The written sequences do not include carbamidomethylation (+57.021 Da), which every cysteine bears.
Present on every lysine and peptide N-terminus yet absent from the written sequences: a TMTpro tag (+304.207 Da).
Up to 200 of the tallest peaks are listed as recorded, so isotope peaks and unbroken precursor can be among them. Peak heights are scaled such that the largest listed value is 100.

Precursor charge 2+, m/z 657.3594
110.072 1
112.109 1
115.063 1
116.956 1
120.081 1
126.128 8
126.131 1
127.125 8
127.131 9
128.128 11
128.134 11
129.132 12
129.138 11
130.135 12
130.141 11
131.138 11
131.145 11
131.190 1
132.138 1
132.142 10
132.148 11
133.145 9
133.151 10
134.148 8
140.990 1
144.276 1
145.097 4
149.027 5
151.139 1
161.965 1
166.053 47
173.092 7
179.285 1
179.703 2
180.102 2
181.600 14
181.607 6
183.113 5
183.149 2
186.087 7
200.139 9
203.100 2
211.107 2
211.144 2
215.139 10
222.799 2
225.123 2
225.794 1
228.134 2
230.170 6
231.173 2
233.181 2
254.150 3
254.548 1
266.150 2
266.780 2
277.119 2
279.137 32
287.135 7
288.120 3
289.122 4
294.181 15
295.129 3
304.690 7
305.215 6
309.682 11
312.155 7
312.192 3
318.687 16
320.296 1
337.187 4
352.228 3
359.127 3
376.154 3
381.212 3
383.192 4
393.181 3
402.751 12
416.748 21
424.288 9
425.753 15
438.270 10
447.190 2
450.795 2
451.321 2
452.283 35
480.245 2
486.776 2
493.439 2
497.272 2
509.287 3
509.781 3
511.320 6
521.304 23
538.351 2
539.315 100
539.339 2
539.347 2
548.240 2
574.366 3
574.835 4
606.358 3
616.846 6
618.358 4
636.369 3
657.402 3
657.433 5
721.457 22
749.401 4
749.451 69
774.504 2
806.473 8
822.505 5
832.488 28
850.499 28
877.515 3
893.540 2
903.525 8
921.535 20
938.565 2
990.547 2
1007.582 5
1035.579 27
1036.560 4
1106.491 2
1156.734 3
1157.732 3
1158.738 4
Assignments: 166.053 -> y1, 279.137 -> y2, 393.181 -> y3, 452.283 -> b1, 539.315 -> b2, 636.369 -> b3, 749.451 -> b4, 850.499 -> b5, 921.535 -> b6, 1035.579 -> b7, 215.139 -> y2-CH4SO, 376.154 -> y3-NH3, 447.190 -> y4-NH3, 548.240 -> y5-NH3, 521.304 -> b2-H2O, 618.358 -> b3-H2O, 832.488 -> b5-H2O, 903.525 -> b6-H2O, 424.288 -> a1, 511.320 -> a2, 721.457 -> a4, 822.505 -> a5, 893.540 -> a6, 1007.582 -> a7, 145.097 -> internal-TA-CO, 173.092 -> internal-TA, 183.149 -> internal-PL-CO, 186.087 -> internal-AN, 200.139 -> internal-NL-CO, 211.144 -> internal-PL, 228.134 -> internal-NL, 287.135 -> internal-TAN, 294.181 -> internal-PLT-H2O, 312.192 -> internal-PLT, 497.272 -> internal-PLTAN, 120.081 -> imm F, 305.215 -> whole tag, 126.128 -> tag reporter, 126.131 -> tag reporter, 127.125 -> tag reporter, 127.131 -> tag reporter, 128.128 -> tag reporter, 128.134 -> tag reporter, 129.132 -> tag reporter, 129.138 -> tag reporter, 130.135 -> tag reporter, 130.141 -> tag reporter, 131.138 -> tag reporter, 131.145 -> tag reporter, 132.138 -> tag reporter, 132.142 -> tag reporter, 132.148 -> tag reporter, 133.145 -> tag reporter, 133.151 -> tag reporter, 134.148 -> tag reporter
Putative IDs:
1) FSPLTANLM[+15.9949] 99%
Modifications: oxidation on M9 | Elemental formula: C53[13C]7H97N11[15N]2O17S | Calculated mass: 1312.7022 Da | Backbone bonds with an ion: 8 of 8 | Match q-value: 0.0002 | Source protein: ATP synthase peripheral stalk subunit OSCP, mitochondrial (Atp5po, Q9DB20) | Location: 101-109 | Species: Mus musculus | Observed mass: 1312.704 Da | Stretches of unproven order: none

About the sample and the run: The sample comes from Mus musculus. Sample details: multiplex: pooled TMTpro-16plex channels of mixed experimental conditions. The proteins were cleaved with trypsin. Fragmentation by HCD; spectra measured on Orbitrap Eclipse.